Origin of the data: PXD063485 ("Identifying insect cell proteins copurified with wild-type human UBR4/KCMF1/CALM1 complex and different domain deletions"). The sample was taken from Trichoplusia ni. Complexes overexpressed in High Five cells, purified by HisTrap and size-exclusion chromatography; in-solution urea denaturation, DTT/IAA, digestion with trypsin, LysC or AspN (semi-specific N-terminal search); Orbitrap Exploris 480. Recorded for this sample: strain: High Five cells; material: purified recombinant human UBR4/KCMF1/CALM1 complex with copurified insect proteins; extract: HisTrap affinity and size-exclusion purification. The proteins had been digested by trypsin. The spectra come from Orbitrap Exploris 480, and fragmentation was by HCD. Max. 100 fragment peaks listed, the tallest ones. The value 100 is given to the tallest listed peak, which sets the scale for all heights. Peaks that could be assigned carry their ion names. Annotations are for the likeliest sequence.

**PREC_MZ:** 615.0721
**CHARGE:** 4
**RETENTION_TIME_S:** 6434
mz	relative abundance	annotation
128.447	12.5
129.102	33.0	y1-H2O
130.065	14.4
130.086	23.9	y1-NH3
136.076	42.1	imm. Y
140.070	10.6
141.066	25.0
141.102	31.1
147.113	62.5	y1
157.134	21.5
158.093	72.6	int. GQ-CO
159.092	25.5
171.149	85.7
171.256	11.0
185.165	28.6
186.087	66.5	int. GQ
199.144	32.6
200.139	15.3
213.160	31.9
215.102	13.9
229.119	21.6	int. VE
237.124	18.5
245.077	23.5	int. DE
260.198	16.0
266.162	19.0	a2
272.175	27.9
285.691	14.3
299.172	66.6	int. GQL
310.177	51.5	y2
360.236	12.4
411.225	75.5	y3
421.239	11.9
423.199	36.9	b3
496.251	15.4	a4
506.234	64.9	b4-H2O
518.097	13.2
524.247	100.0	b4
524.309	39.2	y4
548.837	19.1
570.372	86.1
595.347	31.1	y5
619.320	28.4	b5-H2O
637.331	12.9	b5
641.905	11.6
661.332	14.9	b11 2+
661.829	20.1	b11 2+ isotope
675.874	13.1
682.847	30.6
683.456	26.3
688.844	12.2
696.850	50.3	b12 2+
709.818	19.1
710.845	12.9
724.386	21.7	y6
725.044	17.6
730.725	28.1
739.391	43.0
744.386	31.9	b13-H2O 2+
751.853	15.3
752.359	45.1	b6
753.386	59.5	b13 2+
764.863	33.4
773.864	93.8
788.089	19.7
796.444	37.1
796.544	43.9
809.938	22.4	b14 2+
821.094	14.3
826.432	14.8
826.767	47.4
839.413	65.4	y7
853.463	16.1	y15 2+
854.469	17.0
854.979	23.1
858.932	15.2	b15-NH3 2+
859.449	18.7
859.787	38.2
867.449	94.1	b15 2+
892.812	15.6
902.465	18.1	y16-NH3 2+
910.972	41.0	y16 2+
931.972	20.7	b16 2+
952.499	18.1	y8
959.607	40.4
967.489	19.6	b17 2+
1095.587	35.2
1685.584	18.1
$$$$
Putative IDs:
- (cam)-HVETLDDGQLRALLDEAITYK | long shot, 35%
- H(cam)VETLDDGQLRALLDEAITYK | long shot, 30%
- HVE(cam)TLDDGQLRALLDEAITYK | long shot, 10%
- another sequence or form | long shot, 25%